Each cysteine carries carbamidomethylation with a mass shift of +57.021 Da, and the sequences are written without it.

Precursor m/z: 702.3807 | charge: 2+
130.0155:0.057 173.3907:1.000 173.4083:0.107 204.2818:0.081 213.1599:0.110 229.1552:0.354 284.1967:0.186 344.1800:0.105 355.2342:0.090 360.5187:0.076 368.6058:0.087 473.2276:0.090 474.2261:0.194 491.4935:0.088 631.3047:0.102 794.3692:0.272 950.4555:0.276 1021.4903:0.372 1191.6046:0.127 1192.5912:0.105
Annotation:
* 213.1599 = b2+
* 284.1967 = b3+
* 355.2342 = internal LAVA
* 631.3047 = y7+
* 794.3692 = y8+
* 950.4555 = y10+
* 1021.4903 = y11+
* 1191.6046 = y13+
Suggested sequence: VLAVAGVYGPN[Deamidated]ASGK
Probability: 80%
Observed mass: 1402.747 Da

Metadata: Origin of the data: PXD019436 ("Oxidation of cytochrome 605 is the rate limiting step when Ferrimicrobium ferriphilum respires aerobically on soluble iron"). Species: Ferrimicrobium acidiphilum DSM 19497. Sample conditions: run type: fraction series; strain: DSM 19497; material: cells; fraction: basic reverse phase fraction 11. The peptides result from digestion with trypsin. Instrument used: Orbitrap Fusion. Fragmentation used: HCD.